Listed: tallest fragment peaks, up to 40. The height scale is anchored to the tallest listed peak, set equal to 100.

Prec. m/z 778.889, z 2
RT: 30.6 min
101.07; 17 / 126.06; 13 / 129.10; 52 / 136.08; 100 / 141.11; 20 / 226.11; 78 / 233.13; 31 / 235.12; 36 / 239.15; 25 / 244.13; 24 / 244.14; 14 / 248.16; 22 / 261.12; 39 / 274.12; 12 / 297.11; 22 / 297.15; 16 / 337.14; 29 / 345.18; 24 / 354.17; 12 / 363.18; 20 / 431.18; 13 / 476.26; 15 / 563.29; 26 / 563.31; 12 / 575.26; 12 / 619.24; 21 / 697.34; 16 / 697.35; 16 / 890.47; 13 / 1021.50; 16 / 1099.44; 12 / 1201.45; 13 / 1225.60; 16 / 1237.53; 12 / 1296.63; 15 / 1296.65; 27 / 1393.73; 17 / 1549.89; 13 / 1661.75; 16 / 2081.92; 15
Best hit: YPAGFMDVISIDKT - 99%
Theoretical neutral mass: 1555.7592 Da
Protein: Small ribosomal subunit protein eS4, X isoform (RPS4X, P62701)
Neutral mass: 1555.763 Da
Stretches of unproven order: G4-F5, D7-I9, K13-T14
Identified fragments: 136.08 (Imm-Y), 226.11 (int PAG), 233.13 (a2), 248.16 (y2), 261.12 (b2), 345.18 (y3-H2O), 363.18 (y3), 476.26 (y4), 563.31 (y5), 619.24 (int PAGFMD), 697.35 (y13^2), 890.47 (y8), 1021.50 (y9), 1225.60 (y11), 1296.65 (y12), 1393.73 (y13)

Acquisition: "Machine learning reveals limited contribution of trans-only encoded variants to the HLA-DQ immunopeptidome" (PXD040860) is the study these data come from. Sample source (organism): Homo sapiens. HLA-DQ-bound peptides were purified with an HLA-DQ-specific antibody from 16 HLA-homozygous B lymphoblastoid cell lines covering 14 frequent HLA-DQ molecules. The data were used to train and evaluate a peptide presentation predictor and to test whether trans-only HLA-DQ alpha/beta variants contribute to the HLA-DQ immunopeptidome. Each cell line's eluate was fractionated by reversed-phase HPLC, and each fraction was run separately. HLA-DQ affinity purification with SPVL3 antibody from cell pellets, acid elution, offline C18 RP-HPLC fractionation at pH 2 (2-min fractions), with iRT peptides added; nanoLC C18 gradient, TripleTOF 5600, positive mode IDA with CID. No digest: the peptides were measured without adding a protease. The spectra were recorded on TripleTOF 5600.